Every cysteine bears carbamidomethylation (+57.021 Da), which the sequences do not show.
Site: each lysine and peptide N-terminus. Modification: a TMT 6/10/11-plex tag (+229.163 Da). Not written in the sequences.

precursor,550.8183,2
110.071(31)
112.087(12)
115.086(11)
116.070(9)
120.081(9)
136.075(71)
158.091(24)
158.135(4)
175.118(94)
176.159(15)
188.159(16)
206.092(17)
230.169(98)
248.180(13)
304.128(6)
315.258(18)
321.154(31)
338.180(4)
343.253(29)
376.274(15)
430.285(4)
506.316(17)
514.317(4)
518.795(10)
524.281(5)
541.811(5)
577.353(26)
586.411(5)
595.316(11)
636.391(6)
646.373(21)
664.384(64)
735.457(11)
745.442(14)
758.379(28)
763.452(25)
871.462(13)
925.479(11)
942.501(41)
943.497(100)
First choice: LYASVYR - 0.99
PTMs: only the fixed ones
Chemical formula: C49[13C]4H82N11[15N]O13
Calculated mass: 1099.6229 Da
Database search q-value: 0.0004
From protein: Tetratricopeptide repeat domain 21B (NEMVEDRAFT_v1g80474, A7RGG0)
Residues: 699-705
Measured neutral mass: 1099.622 Da
Order taken from the database: none
Assignments:
imm. R-NH3 112.087
imm. Y 136.075
y1-NH3 158.091
y1 175.118
whole tag 230.169
a1 315.258
y2-NH3 321.154
y2 338.180
b1 343.253
b2 506.316
y4 524.281
precursor-H2O 2+ 541.811
b3 577.353
y5 595.316
a4 636.391
b4-H2O 646.373
b4 664.384
a5 735.457
b5-H2O 745.442
y6 758.379
b5 763.452

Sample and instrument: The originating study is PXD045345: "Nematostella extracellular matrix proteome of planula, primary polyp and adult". The biological material was derived from Nematostella vectensis. Sample details: material: decellularized mesoglea (extracellular matrix). The proteins had been digested by trypsin. Mass spectrometer used: Q Exactive.